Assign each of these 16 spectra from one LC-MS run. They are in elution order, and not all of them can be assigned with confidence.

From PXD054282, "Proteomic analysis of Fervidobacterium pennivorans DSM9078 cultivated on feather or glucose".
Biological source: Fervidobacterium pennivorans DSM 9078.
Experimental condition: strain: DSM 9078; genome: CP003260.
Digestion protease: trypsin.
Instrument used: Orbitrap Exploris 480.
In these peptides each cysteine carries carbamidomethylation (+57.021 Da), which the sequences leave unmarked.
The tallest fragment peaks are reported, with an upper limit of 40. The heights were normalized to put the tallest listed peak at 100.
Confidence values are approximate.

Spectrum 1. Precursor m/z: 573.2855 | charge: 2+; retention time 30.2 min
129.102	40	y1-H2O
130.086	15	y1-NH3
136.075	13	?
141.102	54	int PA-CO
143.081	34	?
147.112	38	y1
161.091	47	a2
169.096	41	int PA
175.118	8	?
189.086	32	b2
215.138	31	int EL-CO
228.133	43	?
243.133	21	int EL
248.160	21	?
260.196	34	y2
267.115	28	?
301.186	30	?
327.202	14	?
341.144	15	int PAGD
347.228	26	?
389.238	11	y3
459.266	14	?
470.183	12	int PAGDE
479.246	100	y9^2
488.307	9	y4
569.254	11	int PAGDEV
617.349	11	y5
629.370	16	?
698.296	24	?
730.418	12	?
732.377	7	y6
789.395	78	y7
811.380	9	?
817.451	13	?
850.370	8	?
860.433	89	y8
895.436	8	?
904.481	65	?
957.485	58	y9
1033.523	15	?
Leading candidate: STPAGDEVELK (0.99)
Monoisotopic mass: 1144.5612 Da
Mass error: -4.1 ppm
Backbone bonds with an ion: 9 of 10
Organism: Fervidobacterium pennivorans
Observed mass: 1144.556 Da
Peptide ends: one end was not made by the enzyme

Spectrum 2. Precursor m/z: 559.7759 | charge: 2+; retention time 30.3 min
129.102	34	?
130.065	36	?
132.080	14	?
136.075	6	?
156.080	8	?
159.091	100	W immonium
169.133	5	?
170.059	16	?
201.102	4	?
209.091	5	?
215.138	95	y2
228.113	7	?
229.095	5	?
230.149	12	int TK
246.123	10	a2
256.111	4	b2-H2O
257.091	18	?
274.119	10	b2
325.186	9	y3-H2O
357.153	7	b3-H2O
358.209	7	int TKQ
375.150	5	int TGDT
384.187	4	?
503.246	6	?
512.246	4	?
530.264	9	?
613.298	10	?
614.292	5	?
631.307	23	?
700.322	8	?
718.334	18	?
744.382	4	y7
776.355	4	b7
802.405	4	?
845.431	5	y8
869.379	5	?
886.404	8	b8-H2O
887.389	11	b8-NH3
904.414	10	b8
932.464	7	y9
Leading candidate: WSTGDTKQPV (0.99)
Monoisotopic mass: 1117.5404 Da
Mass error: -2.8 ppm
Backbone bonds with an ion: 5 of 9
Organism: Fervidobacterium pennivorans
Observed mass: 1117.537 Da
Peptide ends: one end was not made by the enzyme

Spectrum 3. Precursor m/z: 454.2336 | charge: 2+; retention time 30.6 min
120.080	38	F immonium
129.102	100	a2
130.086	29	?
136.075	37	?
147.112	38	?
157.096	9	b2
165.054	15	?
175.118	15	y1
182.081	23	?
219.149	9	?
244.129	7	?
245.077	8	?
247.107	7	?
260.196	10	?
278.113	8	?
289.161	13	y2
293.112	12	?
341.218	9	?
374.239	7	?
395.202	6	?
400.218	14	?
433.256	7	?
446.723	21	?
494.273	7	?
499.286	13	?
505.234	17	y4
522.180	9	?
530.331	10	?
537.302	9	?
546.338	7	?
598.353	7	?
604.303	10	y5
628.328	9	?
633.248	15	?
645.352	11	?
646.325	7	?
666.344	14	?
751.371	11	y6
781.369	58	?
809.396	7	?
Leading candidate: GVFVTDNR (0.80)
Observed mass: 906.453 Da

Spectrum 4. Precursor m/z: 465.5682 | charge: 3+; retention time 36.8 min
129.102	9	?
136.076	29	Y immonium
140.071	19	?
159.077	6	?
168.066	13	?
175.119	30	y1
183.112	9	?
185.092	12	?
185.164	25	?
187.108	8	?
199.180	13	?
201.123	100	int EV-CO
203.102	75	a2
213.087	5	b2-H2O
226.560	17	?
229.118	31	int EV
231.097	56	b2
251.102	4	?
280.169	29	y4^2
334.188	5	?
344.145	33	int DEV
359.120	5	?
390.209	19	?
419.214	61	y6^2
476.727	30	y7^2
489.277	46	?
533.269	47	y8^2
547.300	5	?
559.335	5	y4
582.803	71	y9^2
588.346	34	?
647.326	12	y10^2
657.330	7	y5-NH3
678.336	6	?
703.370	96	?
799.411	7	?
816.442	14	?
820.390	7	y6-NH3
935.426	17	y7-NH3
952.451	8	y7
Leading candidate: TEVIDYDEVRR (0.99)
Monoisotopic mass: 1393.6838 Da
Mass error: -0.7 ppm
Backbone bonds with an ion: 7 of 10
Organism: Fervidobacterium pennivorans
Observed mass: 1393.683 Da
Peptide ends: one end was not made by the enzyme

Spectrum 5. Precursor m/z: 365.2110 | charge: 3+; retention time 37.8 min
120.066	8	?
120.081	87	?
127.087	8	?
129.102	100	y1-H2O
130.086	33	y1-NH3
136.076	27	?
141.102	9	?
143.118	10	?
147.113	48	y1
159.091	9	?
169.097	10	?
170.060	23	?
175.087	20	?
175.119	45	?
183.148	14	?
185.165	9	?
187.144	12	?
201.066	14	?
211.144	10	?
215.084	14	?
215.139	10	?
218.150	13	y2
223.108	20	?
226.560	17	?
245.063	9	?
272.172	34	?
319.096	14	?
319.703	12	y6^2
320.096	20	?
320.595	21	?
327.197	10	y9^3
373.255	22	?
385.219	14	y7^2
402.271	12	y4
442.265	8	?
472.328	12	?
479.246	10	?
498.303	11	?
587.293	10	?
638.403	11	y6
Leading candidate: GGPLMHVIAAK (0.99)
Monoisotopic mass: 1092.6114 Da
Mass error: -0.2 ppm
Backbone bonds with an ion: 6 of 10
Organism: Fervidobacterium pennivorans
Observed mass: 1092.611 Da
Peptide ends: one end was not made by the enzyme

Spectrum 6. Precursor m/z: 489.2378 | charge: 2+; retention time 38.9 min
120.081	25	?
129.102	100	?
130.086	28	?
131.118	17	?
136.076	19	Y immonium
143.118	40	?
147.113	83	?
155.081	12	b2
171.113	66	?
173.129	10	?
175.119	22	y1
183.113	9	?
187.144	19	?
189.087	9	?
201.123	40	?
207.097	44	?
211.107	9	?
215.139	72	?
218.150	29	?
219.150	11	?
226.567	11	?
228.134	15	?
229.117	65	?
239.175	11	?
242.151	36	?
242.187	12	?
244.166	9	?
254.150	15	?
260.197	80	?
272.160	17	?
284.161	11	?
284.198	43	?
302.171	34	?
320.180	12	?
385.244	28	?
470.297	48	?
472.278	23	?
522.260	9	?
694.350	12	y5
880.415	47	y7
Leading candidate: PGEYNELR (0.60)
Observed mass: 976.461 Da

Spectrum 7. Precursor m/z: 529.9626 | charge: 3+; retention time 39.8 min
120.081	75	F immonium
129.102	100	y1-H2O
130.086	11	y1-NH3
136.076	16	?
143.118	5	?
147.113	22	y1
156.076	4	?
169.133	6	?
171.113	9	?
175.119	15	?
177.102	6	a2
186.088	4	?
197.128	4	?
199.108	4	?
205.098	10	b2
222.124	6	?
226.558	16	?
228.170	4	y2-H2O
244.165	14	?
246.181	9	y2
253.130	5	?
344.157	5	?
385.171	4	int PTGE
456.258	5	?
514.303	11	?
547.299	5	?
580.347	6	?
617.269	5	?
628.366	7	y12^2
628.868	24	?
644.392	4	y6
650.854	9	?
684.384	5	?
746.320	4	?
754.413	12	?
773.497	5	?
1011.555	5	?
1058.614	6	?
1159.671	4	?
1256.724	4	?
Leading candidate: FGQPTGEVKEGIVVK (0.90)
Monoisotopic mass: 1586.8668 Da
Mass error: -0.5 ppm
Backbone bonds with an ion: 5 of 14
Organism: Fervidobacterium pennivorans
Observed mass: 1586.866 Da
Peptide ends: one end was not made by the enzyme

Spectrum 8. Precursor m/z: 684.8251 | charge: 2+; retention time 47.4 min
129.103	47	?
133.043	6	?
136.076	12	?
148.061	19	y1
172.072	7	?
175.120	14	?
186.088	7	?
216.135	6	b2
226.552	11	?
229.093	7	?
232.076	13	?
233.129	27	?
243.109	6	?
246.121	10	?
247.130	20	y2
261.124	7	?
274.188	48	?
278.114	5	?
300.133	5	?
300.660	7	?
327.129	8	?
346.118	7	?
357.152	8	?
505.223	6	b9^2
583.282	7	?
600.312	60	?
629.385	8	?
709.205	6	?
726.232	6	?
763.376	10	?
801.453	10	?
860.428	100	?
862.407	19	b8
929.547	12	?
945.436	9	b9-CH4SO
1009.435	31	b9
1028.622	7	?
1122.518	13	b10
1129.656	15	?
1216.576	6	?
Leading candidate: SKVEEMTGM(ox)IVE (0.60); or SKVEEM(ox)TGMIVE (0.05)
Observed mass: 1367.636 Da

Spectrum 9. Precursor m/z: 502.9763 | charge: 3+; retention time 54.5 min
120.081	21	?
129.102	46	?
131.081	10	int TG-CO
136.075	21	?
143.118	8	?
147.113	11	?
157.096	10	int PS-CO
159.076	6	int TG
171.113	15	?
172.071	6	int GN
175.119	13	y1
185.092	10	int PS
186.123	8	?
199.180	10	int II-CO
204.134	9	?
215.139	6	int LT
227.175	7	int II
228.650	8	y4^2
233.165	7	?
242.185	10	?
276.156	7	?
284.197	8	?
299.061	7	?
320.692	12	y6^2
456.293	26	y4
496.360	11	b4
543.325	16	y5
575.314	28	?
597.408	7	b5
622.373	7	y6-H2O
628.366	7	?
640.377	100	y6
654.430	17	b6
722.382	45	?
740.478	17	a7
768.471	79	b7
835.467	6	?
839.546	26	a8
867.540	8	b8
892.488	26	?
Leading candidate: RIILTGNVPSPIAR (0.99)
Monoisotopic mass: 1505.9042 Da
Mass error: +1.9 ppm
Backbone bonds with an ion: 8 of 13
Organism: Fervidobacterium pennivorans
Observed mass: 1505.907 Da

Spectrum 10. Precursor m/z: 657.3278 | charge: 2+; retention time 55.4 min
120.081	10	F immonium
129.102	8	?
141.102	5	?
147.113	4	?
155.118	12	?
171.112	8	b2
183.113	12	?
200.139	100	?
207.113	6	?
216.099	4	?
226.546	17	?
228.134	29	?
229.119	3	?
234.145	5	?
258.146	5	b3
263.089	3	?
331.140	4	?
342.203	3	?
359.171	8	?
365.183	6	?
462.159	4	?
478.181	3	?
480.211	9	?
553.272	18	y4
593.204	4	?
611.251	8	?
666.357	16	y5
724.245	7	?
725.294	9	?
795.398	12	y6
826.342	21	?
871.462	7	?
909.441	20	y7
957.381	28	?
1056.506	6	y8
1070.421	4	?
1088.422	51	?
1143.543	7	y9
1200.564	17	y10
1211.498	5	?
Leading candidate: IGSFNEISQRY (0.99)
Monoisotopic mass: 1312.6412 Da
Mass error: -0.1 ppm
Backbone bonds with an ion: 7 of 10
Organism: Fervidobacterium pennivorans
Observed mass: 1312.641 Da
Peptide ends: one end was not made by the enzyme

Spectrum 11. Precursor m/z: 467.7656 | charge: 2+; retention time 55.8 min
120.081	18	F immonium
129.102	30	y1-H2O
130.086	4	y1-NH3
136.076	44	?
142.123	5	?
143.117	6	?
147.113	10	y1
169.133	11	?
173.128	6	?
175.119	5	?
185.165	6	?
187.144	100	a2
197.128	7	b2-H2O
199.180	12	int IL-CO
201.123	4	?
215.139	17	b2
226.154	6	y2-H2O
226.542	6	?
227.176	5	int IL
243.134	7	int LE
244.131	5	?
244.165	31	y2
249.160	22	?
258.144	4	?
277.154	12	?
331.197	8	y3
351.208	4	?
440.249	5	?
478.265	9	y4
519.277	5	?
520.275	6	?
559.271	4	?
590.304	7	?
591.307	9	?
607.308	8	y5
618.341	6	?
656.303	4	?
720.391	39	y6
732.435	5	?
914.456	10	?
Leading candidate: TILEFSPK (0.99)
Monoisotopic mass: 933.5171 Da
Mass error: -0.5 ppm
Backbone bonds with an ion: 6 of 7
Organism: Fervidobacterium pennivorans
Observed mass: 933.517 Da
Peptide ends: one end was not made by the enzyme

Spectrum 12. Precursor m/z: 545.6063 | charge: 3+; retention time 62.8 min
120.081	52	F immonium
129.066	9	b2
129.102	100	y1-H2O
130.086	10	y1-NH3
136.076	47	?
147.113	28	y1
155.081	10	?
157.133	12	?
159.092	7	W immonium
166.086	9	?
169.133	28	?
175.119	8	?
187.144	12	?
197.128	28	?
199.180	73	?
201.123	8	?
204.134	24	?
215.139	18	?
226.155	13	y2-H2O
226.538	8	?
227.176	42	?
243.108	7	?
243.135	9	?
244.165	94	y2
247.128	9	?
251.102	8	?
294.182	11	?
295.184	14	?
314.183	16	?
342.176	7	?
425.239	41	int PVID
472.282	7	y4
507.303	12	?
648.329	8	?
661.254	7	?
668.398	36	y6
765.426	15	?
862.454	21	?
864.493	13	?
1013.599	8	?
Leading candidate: AGFKW(diox)DTEPVIDPK (0.35)
Observed mass: 1633.797 Da

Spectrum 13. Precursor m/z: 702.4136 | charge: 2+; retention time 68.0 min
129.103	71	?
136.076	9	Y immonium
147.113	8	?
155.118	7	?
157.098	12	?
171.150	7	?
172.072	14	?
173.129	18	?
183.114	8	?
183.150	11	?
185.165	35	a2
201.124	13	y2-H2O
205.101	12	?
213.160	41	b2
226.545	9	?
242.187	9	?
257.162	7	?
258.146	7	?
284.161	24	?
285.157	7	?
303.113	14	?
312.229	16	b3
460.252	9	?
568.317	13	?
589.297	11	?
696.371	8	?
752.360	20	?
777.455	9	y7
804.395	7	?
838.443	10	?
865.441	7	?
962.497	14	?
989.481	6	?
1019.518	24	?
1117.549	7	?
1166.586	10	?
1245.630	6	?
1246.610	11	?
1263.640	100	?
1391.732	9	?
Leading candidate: VIVVTDPVAYKVT (0.50)
Observed mass: 1402.813 Da

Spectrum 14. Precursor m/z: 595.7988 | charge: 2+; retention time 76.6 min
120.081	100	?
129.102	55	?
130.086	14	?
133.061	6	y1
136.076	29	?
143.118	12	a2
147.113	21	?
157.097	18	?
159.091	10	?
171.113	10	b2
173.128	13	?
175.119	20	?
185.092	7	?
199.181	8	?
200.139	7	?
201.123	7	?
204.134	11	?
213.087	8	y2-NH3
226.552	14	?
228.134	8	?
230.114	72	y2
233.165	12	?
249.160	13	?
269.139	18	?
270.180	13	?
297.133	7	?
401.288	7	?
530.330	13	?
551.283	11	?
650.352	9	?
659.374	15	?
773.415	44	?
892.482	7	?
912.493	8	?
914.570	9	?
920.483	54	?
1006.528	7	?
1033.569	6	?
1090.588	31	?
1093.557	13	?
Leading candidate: VATLVSCVMPN (0.55)
Observed mass: 1189.583 Da

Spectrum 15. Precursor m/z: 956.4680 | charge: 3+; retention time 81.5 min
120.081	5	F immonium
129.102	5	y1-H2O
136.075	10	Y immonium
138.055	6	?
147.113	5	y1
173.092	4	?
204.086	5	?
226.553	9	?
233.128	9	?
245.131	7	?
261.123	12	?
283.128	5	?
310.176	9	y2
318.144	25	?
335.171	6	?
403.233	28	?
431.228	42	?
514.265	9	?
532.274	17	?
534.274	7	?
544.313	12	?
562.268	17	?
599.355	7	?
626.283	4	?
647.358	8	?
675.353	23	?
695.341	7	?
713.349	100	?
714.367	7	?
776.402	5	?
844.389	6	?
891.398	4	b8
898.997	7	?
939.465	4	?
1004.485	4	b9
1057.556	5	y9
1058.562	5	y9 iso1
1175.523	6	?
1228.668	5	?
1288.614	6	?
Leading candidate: TGFGYHEVIIETPDHNSTFALLDYK (0.60)
Observed mass: 2866.382 Da

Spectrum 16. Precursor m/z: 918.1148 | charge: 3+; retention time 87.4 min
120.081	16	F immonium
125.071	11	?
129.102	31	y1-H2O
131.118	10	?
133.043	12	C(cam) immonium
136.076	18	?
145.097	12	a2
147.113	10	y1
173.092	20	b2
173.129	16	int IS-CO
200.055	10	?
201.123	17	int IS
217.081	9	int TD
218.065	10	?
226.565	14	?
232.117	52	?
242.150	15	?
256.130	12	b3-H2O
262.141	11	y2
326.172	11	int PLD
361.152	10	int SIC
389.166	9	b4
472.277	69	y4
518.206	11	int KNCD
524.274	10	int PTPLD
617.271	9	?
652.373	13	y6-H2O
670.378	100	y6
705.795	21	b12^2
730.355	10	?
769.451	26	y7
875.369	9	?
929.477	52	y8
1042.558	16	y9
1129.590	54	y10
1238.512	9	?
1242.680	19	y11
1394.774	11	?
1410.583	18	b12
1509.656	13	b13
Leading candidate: ATTDFDELKNCDVISICVPTPLDK selected as M+1 (0.99)
Monoisotopic mass: 2750.3143 Da
Backbone bonds with an ion: 12 of 23
Organism: Fervidobacterium pennivorans
Observed mass: 2751.323 Da (M+1 peak)